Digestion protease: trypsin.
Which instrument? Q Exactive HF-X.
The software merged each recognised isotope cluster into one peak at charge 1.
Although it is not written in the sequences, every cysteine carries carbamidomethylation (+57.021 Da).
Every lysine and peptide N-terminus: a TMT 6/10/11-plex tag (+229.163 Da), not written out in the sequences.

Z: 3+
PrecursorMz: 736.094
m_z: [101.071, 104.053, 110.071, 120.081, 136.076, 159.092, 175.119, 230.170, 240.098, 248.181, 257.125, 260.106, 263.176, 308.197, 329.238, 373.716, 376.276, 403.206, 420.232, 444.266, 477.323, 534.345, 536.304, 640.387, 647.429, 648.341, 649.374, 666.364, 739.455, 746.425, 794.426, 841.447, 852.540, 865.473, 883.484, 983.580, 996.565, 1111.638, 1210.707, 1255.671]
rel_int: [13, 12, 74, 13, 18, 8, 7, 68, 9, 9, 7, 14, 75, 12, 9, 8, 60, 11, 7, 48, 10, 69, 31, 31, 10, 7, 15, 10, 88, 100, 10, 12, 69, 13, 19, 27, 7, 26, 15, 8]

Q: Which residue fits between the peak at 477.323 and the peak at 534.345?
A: With a residue mass of 57.021, glycine (G) matches the gap of 57.022.

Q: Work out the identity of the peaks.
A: 376.276 is y(1) +K, 477.323 is y(2) +T, 534.345 is y(3) +G, 649.374 is y(4) +D, 746.425 is y(5) +P, 373.716 is y(5)++, 883.484 is y(6) +H, 996.565 is y(7) +I, 329.238 is b(1) +V, 444.266 is b(2) +D, 640.387 is b(4) +PV, 739.455 is b(5) +V, 852.540 is b(6) +I, 983.580 is b(7) +M, 1111.638 is b(8) +Q, 1210.707 is b(9) +V, 865.473 is b(14)++, 260.106 is int(MQ), 101.071 is immonium Q, 104.053 is immonium M, 110.071 is immonium H, 230.170 is whole tag

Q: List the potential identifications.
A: VDPVVIMQVIHPDGTK, very strong